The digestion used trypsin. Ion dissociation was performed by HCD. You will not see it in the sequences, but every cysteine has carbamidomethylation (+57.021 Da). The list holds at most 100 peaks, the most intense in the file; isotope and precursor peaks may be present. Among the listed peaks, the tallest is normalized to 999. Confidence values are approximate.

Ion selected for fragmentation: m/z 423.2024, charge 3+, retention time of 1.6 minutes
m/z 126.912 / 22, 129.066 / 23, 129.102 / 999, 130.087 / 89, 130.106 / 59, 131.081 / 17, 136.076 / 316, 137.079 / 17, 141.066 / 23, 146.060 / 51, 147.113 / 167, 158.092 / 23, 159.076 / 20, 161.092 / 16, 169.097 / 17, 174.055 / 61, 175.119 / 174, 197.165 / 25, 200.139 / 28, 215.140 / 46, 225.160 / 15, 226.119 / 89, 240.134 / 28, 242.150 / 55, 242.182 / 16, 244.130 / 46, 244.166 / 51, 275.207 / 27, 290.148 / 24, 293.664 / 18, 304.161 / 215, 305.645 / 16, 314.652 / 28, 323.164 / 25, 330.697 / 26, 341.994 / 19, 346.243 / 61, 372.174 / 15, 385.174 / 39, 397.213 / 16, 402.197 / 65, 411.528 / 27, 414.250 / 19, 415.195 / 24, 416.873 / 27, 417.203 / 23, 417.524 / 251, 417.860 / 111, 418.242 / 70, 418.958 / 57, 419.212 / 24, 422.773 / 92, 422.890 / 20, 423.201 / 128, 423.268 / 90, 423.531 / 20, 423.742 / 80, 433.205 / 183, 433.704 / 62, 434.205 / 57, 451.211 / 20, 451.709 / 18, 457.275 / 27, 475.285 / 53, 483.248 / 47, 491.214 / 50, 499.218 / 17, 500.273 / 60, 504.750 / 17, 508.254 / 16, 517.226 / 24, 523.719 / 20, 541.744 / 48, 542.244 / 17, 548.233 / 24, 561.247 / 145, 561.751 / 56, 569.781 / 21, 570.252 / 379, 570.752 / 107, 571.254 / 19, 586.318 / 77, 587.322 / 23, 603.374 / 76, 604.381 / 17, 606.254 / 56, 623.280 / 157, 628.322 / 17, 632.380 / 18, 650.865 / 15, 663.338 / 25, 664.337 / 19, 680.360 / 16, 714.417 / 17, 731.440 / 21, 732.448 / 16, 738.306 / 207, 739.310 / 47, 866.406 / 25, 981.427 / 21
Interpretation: KGTDKDW[Trp->Kynurenin]EER
Posterior probability: 90%
Formula: C52H82N16O21; Monoisotopic mass: 1266.5840 Da; Precursor error: +1.0 ppm; Bonds covered: 9 of 9; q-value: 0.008; Neutral mass: 1266.585 Da
Marked peaks: 570.252 is y9^2+ | 417.524 is prec-NH3^3+ | 304.161 is y2 | 738.306 is y5 | 433.205 is y3 | 175.119 is y1 | 623.280 is y4 | 561.247 is y9-H2O^2+ | 423.201 is prec^3+ | 417.860 is prec-NH3^3+ iso1 | 570.752 is y9^2+ iso1 | 402.197 is b4 | 434.205 is internal-KDW[Trp->Kynurenin] | 606.254 is y4-NH3 | 561.751 is y9-H2O^2+ iso1 | 491.214 is y7^2+ | 541.744 is y8^2+ | 739.310 is y5 iso1 | 385.174 is b4-NH3 | 314.652 is b6-NH3^2+ | 866.406 is y6 | 323.164 is b6^2+ | 415.195 is y3-H2O | 158.092 is y1-NH3 | 417.203 is prec-H2O^3+ | 981.427 is y7 | 571.254 is y9^2+ iso2 | 169.097 is b2-NH3 | 542.244 is y8^2+ iso1